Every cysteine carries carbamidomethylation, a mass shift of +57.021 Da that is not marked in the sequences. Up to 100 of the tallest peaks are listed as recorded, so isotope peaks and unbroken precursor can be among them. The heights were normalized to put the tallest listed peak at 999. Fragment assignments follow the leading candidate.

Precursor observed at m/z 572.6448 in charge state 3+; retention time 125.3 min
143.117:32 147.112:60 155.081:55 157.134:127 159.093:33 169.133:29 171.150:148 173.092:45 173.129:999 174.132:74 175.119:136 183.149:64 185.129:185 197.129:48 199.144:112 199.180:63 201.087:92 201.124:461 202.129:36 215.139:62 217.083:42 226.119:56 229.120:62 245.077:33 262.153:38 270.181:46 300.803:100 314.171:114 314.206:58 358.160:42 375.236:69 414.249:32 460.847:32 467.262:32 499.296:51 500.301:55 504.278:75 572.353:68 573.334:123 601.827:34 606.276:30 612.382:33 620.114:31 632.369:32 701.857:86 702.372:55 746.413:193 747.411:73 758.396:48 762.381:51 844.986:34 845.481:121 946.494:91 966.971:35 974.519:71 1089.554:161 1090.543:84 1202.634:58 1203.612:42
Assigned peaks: 175.119: y1 +R; 262.153: y2 +S; 375.236: y3 +L; 504.278: y4 +E; 632.369: y5 +K; 746.413: y6 +N; 845.481: y7 +V; 974.519: y8 +E; 1089.554: y9 +D; 1202.634: y10 +L; 601.827: y10(2+); 701.857: y12(2+) +AE; 758.396: y13(2+) +L; 201.124: b2 +SL; 314.206: b3 +L; 173.129: a2; 157.134: internal-LA-CO; 173.092: internal-AE-CO; 185.129: internal-LA; 201.087: internal-AE; 217.083: internal-DE-CO; 229.120: internal-LD; 245.077: internal-DE; 314.171: internal-LAE; 358.160: internal-ELD; 174.132: a2 13C; 202.129: b2 13C; 747.411: y6 13C
Shortlist:
1) SLLAELDEVNKELSR | 99%
Formula: C73H126N20O27; Calculated mass: 1714.9101 Da; Intensity explained: 67%; Bonds covered: 12 of 14; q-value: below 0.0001; Protein: Occludin (Ocln, Q6P6T5); Residues: 446-460; Order taken from the database: S1-L2, A4-E5

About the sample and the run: Sample species: Rattus norvegicus. Sample conditions: strain: Sprague-Dawley; material: liver; treatment: disulfiram; dose: 100 mg/kg body weight; medium: standard diet; time: 12 weeks. Proteins were subjected to digestion with trypsin. The measurements used Q Exactive as the mass spectrometer and HCD for fragmentation.